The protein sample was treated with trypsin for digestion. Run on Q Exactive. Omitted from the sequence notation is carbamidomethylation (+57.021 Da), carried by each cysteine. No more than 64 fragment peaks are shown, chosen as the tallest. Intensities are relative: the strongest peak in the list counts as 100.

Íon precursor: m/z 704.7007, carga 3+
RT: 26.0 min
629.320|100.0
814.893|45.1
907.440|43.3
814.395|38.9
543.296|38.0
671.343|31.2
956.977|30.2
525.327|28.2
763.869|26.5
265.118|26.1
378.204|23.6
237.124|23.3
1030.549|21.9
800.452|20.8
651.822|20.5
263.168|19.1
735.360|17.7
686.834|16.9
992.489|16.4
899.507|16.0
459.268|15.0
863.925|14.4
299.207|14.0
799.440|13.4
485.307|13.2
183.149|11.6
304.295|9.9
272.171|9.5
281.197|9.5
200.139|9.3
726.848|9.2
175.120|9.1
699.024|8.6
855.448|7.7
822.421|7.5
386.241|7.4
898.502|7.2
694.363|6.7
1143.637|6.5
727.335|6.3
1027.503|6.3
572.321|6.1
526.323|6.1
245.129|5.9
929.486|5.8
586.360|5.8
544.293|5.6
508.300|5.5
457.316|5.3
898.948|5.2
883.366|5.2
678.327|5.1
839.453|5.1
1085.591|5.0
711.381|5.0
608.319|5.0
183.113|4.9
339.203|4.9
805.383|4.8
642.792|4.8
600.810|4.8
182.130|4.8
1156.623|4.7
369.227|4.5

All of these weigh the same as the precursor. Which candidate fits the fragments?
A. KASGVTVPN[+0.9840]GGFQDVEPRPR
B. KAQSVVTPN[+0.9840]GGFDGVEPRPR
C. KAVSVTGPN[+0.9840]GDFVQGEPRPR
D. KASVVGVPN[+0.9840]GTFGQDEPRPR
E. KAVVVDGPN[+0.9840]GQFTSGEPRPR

Answer: C, KAVSVTGPN[+0.9840]GDFVQGEPRPR. Per candidate, the matched b and y ions number 12 for A, 8 for B, 25 for C, 12 for D and 10 for E.

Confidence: 99%
Matched peaks: y1 175.12, b2-H2O 182.13, b2-NH3 183.11, b2 200.14, y4++ 263.17, y2 272.17, b3-H2O 281.20, b3 299.21, b4 386.24, a5 457.32, b5 485.31, y4-NH3 508.30, y4 525.33, y9++ 543.30, b6 586.36, y10++ 600.81, y11++ 629.32, y12-NH3++ 678.33, y12++ 686.83, y6-NH3 694.36, prec-NH3+++ 699.02, y6 711.38, y13-NH3++ 726.85, y13++ 735.36, y14++ 763.87, y15-H2O++ 805.38, y15++ 814.40, y15++ iso1 814.89, y7-NH3 822.42, y7 839.45, b9 855.45, y16++ 863.93, y17++ 907.44, y18++ 956.98, y19++ 992.49, b11 1027.50, y9 1085.59